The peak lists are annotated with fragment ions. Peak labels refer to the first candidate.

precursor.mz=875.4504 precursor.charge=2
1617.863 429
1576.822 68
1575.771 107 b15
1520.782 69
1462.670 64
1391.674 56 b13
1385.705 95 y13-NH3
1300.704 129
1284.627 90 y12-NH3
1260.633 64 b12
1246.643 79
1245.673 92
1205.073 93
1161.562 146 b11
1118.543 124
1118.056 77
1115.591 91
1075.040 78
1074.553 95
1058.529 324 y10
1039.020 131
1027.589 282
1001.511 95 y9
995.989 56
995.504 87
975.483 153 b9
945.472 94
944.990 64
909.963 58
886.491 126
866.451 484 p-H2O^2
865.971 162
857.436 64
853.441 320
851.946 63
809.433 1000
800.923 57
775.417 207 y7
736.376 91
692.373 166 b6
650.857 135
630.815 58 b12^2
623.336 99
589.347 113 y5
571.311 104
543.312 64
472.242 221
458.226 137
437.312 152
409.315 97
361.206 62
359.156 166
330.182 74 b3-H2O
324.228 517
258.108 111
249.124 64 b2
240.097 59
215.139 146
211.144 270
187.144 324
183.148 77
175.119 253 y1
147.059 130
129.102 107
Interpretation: FTVTSRGPEGEVMALR (0.99)
Modifications: none
Elemental formula: C75H124N22O24S
Calculated mass: 1748.8880 Da
Explained intensity: 26%
Protein match: Anthranilate phosphoribosyltransferase (trpD, B2ULG6)
Protein positions: 144-159
Order not fixed by the main ion series: F1-T2, V3-R6, P8-E9, G10-E11, A14-L15

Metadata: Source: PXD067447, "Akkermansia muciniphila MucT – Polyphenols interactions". The sample under study is from Akkermansia muciniphila ATCC BAA-835. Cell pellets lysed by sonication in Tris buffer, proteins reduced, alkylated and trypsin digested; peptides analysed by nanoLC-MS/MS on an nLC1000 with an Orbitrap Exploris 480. The sample: strain: MucT (ATCC BAA-835); material: cells; medium: basal medium; treatment: vehicle control; time: 12 h. The peptides come from proteins digested with trypsin. Run on Orbitrap Exploris 480, fragmented with HCD.